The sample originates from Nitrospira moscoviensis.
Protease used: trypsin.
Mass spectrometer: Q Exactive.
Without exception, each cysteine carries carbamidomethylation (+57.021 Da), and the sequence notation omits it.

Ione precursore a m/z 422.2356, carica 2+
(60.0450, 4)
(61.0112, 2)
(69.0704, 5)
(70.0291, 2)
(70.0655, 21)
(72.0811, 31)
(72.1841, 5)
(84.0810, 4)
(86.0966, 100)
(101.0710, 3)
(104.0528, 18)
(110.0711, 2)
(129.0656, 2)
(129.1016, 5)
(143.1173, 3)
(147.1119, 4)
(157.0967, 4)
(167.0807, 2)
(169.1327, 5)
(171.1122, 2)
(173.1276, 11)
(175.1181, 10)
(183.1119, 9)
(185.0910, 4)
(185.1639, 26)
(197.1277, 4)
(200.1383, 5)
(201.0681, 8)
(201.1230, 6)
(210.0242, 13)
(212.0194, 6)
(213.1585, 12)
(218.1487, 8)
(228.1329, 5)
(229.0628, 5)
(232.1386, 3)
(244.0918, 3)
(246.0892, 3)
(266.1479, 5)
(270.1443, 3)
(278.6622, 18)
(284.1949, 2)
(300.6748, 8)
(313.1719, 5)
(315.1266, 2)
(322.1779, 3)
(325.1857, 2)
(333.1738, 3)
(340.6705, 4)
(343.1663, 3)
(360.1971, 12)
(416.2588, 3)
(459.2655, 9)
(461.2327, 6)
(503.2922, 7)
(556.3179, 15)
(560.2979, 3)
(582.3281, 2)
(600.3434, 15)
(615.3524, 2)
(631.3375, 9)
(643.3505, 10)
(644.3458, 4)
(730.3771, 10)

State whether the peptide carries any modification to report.
No reportable modification.

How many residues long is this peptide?
8 residues long.

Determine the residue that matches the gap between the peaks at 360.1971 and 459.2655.
Delta = 99.0684; match: valine (V) (residue mass 99.0684).

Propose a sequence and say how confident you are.
  ISSPVQGR (very high)

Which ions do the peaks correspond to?
60.05: immonium S
70.07: immonium P
72.08: immonium V
86.10: immonium L/I
101.07: immonium Q
157.10: int(SP-CO)
167.08: int(SP-H2O)
169.13: int(PV-CO)
173.13: a2
175.12: y1
183.11: b2-H2O
185.09: int(SP)
197.13: int(PV)
200.14: int(VQ-CO)
201.12: b2
228.13: int(VQ)
232.14: y2
270.14: b3-H2O
278.66: y5(2+)
313.17: y6-H2O(2+)
322.18: y6(2+)
325.19: int(PVQ)
360.20: y3
459.27: y4
556.32: y5
643.35: y6
730.38: y7
Probably co-isolated: VLAVGADAK, 2+, precursor 422.25. Ions: y1 147.11, b2 213.16, y2 218.15, b3 284.19, y3 333.17, y5 461.23, y6 560.30, y7 631.34